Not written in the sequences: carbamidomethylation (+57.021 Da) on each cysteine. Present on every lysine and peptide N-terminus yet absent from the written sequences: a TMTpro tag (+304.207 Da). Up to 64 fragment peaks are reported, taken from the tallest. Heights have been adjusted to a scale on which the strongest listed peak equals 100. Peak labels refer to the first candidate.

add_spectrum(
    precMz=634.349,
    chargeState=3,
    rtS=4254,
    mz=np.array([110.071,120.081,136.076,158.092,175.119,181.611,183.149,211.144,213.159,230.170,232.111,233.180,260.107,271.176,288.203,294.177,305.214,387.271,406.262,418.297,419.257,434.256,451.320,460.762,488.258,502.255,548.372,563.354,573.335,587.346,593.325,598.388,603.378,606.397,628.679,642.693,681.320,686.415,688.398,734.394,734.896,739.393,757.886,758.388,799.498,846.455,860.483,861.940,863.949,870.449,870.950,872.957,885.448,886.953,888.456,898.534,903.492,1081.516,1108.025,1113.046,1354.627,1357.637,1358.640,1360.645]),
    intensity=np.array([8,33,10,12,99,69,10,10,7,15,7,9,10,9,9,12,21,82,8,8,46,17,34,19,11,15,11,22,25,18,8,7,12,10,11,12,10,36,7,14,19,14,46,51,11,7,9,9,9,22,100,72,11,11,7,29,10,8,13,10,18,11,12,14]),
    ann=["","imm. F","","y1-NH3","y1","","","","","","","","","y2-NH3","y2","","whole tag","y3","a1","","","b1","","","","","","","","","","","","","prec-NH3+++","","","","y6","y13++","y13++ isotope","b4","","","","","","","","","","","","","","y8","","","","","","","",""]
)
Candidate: EFTGLEPIVSDVIR with a sodium ion in place of a proton (+21.982 Da) (unlocalised)
Confidence in the match: high, 90%
Source protein: Cochlin (COCH, O43405); Position in protein: 526-539; Taxon: Homo sapiens; Neutral mass: 1900.025 Da

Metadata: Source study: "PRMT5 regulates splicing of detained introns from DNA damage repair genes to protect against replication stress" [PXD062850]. Material from Homo sapiens was analysed. Conditions of this sample: material: Merkel cell carcinoma cells. Protease used: trypsin. How were the spectra acquired? On Orbitrap Eclipse, using HCD.